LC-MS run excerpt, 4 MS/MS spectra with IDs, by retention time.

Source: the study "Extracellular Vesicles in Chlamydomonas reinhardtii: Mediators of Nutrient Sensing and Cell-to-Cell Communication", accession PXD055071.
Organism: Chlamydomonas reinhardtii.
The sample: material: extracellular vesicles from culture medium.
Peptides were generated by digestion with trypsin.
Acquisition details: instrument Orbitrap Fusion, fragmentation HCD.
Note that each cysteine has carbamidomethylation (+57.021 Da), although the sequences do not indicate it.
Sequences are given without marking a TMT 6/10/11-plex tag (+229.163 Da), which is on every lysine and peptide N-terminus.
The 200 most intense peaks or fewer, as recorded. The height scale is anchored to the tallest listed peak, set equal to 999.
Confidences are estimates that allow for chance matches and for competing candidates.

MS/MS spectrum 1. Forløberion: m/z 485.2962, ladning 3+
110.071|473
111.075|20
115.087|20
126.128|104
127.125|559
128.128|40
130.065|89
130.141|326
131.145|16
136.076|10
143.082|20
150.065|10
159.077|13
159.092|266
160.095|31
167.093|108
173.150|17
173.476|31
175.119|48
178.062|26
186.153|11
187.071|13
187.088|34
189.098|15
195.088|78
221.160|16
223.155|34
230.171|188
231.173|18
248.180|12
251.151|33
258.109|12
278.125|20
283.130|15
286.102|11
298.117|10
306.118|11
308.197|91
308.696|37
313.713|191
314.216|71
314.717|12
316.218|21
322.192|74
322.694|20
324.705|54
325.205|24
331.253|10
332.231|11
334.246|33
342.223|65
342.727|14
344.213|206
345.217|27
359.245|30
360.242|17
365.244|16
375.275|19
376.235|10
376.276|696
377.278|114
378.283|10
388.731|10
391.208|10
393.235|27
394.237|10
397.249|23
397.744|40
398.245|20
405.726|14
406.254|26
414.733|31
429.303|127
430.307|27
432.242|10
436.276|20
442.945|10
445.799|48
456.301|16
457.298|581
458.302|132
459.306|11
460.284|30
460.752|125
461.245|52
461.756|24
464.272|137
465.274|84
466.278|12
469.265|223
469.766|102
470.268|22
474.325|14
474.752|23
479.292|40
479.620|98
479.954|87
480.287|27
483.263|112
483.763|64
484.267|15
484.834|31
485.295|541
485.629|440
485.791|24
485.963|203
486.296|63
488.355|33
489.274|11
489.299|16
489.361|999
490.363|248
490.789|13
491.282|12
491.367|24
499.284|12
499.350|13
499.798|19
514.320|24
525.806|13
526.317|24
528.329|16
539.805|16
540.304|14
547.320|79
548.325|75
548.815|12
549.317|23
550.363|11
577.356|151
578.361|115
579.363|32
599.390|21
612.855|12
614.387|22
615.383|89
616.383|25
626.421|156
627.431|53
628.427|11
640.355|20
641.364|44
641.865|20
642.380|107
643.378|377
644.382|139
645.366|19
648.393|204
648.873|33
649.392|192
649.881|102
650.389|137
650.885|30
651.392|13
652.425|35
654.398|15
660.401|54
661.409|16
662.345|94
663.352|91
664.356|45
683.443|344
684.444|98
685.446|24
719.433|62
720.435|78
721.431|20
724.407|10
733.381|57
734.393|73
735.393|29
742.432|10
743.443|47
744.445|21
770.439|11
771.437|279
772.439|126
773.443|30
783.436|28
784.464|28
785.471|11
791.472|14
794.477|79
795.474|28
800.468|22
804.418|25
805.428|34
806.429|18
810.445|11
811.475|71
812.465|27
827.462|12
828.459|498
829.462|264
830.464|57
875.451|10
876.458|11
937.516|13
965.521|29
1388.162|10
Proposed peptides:
1. NLWQGHLK (secure)
Modified residues: only the fixed ones
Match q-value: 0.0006
Interpreted peaks:
110.071 imm H
111.075 imm H isotope
126.128 tag reporter
127.125 tag reporter
128.128 tag reporter
130.141 tag reporter
131.145 tag reporter
159.092 imm W
160.095 imm W isotope
167.093 GH-CO internal
195.088 GH internal
223.155 HL-CO internal
230.171 whole tag
231.173 whole tag isotope
251.151 HL internal
313.713 y3 2+
314.216 y3 2+ isotope
314.717 y3 2+ 2nd isotope
316.218 a1
342.223 y4 2+
342.727 y4 2+ isotope
344.213 b1
345.217 b1 isotope
376.276 y1
377.278 y1 isotope
378.283 y1 2nd isotope
397.744 y5-NH3 2+
398.245 y5-NH3 2+ isotope
406.254 y5 2+
429.303 a2
430.307 a2 isotope
457.298 b2
458.302 b2 isotope
459.306 b2 2nd isotope
474.752 b6-NH3 2+
479.292 precursor-H2O 3+
479.620 precursor-NH3 3+
479.954 precursor-NH3 3+ isotope
480.287 precursor-NH3 3+ 2nd isotope
483.263 b6 2+
483.763 b6 2+ isotope
484.267 b6 2+ 2nd isotope
485.295 precursor 3+
485.629 precursor 3+ isotope
485.963 precursor 3+ 2nd isotope
486.296 precursor 3+ 3rd isotope
489.361 y2
490.363 y2 isotope
491.367 y2 2nd isotope
539.805 b7 2+
540.304 b7 2+ isotope
547.320 y7-NH3 2+
615.383 a3
616.383 a3 isotope
626.421 y3
627.431 y3 isotope
643.378 b3
644.382 b3 isotope
683.443 y4
684.444 y4 isotope
685.446 y4 2nd isotope
743.443 a4
744.445 a4 isotope
771.437 b4
772.439 b4 isotope
773.443 b4 2nd isotope
794.477 y5-NH3
795.474 y5-NH3 isotope
800.468 a5
810.445 b5-H2O
828.459 b5
829.462 b5 isotope
830.464 b5 2nd isotope
965.521 b6
Another precursor seems to contribute: YAIAAADSTALR/3 at m/z 484.61, with y1 175.119, b2 464.272, b3 577.356, b4 648.393, y6 662.345, b5 719.433, y7 733.381, y8 804.418

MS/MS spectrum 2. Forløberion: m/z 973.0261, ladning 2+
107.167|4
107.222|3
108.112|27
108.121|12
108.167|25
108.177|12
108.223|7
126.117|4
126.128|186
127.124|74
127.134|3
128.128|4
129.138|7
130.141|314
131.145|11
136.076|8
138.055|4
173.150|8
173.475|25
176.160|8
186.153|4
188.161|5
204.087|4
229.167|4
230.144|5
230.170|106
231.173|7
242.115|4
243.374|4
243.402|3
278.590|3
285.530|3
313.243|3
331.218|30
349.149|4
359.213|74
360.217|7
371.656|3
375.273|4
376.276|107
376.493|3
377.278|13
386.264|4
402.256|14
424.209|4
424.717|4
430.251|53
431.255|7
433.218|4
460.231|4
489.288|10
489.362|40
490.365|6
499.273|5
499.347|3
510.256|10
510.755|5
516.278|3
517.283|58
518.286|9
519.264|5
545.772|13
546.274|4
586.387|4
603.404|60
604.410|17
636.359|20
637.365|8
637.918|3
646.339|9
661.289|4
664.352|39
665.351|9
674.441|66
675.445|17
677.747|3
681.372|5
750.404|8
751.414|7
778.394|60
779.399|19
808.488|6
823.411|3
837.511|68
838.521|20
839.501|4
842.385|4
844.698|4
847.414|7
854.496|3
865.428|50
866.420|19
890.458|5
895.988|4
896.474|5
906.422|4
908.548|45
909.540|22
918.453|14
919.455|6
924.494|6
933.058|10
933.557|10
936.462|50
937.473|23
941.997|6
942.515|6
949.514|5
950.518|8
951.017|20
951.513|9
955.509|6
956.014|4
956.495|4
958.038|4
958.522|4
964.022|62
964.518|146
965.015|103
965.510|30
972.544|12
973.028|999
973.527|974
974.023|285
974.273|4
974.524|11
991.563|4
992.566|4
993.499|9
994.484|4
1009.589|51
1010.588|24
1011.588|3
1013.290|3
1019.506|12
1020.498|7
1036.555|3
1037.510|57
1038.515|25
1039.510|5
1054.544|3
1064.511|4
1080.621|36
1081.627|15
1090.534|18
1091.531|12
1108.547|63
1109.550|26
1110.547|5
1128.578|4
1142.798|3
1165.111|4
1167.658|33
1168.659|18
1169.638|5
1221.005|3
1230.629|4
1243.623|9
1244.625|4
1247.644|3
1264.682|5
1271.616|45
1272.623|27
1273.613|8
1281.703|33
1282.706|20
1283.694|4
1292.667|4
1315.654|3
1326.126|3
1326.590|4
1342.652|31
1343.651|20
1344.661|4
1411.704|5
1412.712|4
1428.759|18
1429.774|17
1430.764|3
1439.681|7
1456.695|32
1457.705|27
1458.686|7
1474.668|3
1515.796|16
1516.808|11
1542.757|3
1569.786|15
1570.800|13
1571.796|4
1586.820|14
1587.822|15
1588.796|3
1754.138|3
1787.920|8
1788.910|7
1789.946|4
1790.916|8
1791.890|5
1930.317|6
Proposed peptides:
1. EASFNSATAYANIK (secure)
Modified residues: only the fixed ones
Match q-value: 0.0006
Interpreted peaks:
126.117 tag reporter
126.128 tag reporter
127.124 tag reporter
127.134 tag reporter
128.128 tag reporter
129.138 tag reporter
130.141 tag reporter
131.145 tag reporter
136.076 imm Y
230.170 whole tag
231.173 whole tag isotope
331.218 a1
349.149 SFN internal
359.213 b1
360.217 b1 isotope
376.276 y1
377.278 y1 isotope
402.256 a2
430.251 b2
431.255 b2 isotope
489.288 a3
489.362 y2
490.365 y2 isotope
499.273 b3-H2O
517.283 b3
518.286 b3 isotope
603.404 y3
604.410 y3 isotope
636.359 a4
637.365 a4 isotope
646.339 b4-H2O
664.352 b4
665.351 b4 isotope
674.441 y4
675.445 y4 isotope
750.404 a5
751.414 a5 isotope
778.394 b5
779.399 b5 isotope
837.511 y5
838.521 y5 isotope
847.414 b6-H2O
865.428 b6
908.548 y6
918.453 b7-H2O
919.455 b7-H2O isotope
936.462 b7
937.473 b7 isotope
964.022 precursor-H2O 2+
964.518 precursor-NH3 2+
965.015 precursor-NH3 2+ isotope
965.510 precursor-NH3 2+ 2nd isotope
973.028 precursor 2+
973.527 precursor 2+ isotope
974.023 precursor 2+ 2nd isotope
974.524 precursor 2+ 3rd isotope
992.566 y7-NH3
1009.589 y7
1010.588 y7 isotope
1011.588 y7 2nd isotope
1019.506 b8-H2O
1037.510 b8
1038.515 b8 isotope
1039.510 b8 2nd isotope
1080.621 y8
1081.627 y8 isotope
1090.534 b9-H2O
1091.531 b9-H2O isotope
1108.547 b9
1109.550 b9 isotope
1110.547 b9 2nd isotope
1167.658 y9
1168.659 y9 isotope
1243.623 a10
1244.625 a10 isotope
1264.682 y10-NH3
1271.616 b10
1272.623 b10 isotope
1281.703 y10
1282.706 y10 isotope
1342.652 b11
1343.651 b11 isotope
1344.661 b11 2nd isotope
1428.759 y11
1429.774 y11 isotope
1439.681 b12-NH3
1456.695 b12
1457.705 b12 isotope
1515.796 y12
1516.808 y12 isotope
1569.786 b13
1570.800 b13 isotope
1571.796 b13 2nd isotope

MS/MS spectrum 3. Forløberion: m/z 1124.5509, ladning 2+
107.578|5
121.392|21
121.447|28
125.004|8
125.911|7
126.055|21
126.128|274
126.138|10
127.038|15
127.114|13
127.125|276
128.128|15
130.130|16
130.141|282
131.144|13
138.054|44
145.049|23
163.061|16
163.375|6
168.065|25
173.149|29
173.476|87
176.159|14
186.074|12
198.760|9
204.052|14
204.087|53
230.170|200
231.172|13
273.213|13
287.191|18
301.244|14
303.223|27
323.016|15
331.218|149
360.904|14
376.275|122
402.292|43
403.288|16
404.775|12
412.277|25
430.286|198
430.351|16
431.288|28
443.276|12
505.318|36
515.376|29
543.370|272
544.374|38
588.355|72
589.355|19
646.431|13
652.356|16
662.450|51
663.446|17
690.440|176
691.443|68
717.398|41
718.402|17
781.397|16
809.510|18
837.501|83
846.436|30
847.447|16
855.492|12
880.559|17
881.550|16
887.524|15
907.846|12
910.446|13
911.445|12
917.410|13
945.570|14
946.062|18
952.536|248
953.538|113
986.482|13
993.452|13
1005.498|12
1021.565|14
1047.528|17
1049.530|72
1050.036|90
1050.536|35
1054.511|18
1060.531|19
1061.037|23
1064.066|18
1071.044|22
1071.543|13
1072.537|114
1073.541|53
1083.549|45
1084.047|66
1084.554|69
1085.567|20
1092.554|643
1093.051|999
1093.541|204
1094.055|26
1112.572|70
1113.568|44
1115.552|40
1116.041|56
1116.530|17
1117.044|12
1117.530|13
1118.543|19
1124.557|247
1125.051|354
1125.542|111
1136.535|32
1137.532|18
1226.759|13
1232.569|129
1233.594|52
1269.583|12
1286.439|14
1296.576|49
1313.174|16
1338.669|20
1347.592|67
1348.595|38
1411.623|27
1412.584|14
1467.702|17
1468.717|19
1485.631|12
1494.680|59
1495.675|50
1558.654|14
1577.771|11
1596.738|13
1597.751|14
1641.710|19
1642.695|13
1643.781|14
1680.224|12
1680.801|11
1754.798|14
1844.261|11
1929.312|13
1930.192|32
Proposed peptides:
1. TVLFFDCPEEEM(+15.99)EK (secure)
Modified residues: oxidation on M12
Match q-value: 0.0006
Interpreted peaks:
126.128 tag reporter
127.125 tag reporter
128.128 tag reporter
130.130 tag reporter
130.141 tag reporter
131.144 tag reporter
230.170 whole tag
231.172 whole tag isotope
303.223 a1
331.218 b1
376.275 y1
402.292 a2
412.277 b2-H2O
430.286 b2
431.288 b2 isotope
505.318 y2
515.376 a3
543.370 b3
544.374 b3 isotope
588.355 y3-CH4SO
589.355 y3-CH4SO isotope
652.356 y3
690.440 b4
691.443 b4 isotope
717.398 y4-CH4SO
718.402 y4-CH4SO isotope
781.397 y4
809.510 a5
837.501 b5
846.436 y5-CH4SO
910.446 y5
911.445 y5 isotope
952.536 b6
953.538 b6 isotope
1072.537 y7-CH4SO
1073.541 y7-CH4SO isotope
1092.554 precursor-CH4SO 2+
1093.051 precursor-CH4SO 2+ isotope
1112.572 b7
1113.568 b7 isotope
1115.552 precursor-H2O 2+
1118.543 y7-H2O
1124.557 precursor 2+
1125.051 precursor 2+ isotope
1136.535 y7
1137.532 y7 isotope
1232.569 y8-CH4SO
1296.576 y8
1338.669 b9
1347.592 y9-CH4SO
1348.595 y9-CH4SO isotope
1467.702 b10
1468.717 b10 isotope
1558.654 y10
1596.738 b11
1597.751 b11 isotope

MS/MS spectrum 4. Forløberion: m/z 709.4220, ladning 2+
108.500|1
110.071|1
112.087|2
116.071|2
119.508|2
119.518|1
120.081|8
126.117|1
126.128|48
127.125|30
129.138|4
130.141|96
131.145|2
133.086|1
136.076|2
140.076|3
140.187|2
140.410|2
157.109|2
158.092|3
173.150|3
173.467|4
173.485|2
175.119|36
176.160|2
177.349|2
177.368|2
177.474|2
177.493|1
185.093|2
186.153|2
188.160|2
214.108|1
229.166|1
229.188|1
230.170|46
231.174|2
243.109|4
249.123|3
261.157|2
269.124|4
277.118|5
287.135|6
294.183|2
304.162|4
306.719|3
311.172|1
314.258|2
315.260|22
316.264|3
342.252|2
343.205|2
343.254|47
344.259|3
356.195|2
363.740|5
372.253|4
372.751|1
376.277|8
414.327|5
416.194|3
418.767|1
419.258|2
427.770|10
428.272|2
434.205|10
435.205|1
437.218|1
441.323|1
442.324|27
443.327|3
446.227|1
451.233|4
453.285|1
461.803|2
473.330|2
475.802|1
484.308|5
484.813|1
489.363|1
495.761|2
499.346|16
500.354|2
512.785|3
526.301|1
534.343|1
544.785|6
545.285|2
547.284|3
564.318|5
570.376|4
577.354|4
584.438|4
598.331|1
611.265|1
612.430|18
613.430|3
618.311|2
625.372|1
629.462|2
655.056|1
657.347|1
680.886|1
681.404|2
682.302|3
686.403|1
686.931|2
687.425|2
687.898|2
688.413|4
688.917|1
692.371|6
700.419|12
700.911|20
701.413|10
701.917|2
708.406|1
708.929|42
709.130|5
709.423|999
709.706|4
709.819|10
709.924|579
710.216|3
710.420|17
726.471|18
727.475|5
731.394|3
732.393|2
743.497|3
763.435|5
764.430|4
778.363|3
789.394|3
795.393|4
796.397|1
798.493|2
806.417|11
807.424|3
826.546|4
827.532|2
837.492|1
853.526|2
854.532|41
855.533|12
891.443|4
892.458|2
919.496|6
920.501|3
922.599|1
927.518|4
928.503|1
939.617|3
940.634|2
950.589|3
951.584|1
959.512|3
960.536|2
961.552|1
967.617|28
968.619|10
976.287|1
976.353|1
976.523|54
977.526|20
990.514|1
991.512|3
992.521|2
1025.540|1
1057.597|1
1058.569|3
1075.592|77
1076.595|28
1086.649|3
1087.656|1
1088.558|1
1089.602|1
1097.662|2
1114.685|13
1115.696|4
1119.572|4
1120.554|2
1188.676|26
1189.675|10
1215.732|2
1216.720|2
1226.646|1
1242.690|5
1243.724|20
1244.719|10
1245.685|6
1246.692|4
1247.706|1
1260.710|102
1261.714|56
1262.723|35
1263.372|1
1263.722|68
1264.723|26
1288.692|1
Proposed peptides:
1. LVGLNQLFER (secure)
Modified residues: only the fixed ones
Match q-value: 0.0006
Interpreted peaks:
112.087 imm R-NH3
120.081 imm F
126.117 tag reporter
126.128 tag reporter
127.125 tag reporter
129.138 tag reporter
130.141 tag reporter
131.145 tag reporter
157.109 y1-H2O
158.092 y1-NH3
175.119 y1
230.170 whole tag
231.174 whole tag isotope
243.109 NQ internal
249.123 FE-CO internal
277.118 FE internal
287.135 y2-NH3
304.162 y2
315.260 a1
316.264 a1 isotope
343.254 b1
344.259 b1 isotope
356.195 LNQ internal
414.327 a2
434.205 y3-NH3
435.205 y3-NH3 isotope
442.324 b2
443.327 b2 isotope
451.233 y3
499.346 b3
500.354 b3 isotope
547.284 y4-NH3
564.318 y4
584.438 a4
612.430 b4
613.430 b4 isotope
692.371 y5
700.419 precursor-H2O 2+
700.911 precursor-NH3 2+
701.413 precursor-NH3 2+ isotope
701.917 precursor-NH3 2+ 2nd isotope
709.423 precursor 2+
709.924 precursor 2+ isotope
710.420 precursor 2+ 2nd isotope
726.471 b5
727.475 b5 isotope
789.394 y6-NH3
806.417 y6
807.424 y6 isotope
854.532 b6
855.533 b6 isotope
919.496 y7
920.501 y7 isotope
939.617 a7
950.589 b7-NH3
951.584 b7-NH3 isotope
967.617 b7
968.619 b7 isotope
976.523 y8
977.526 y8 isotope
1058.569 y9-NH3
1075.592 y9
1076.595 y9 isotope
1097.662 b8-NH3
1114.685 b8
1115.696 b8 isotope
1215.732 a9
1243.724 b9
1244.719 b9 isotope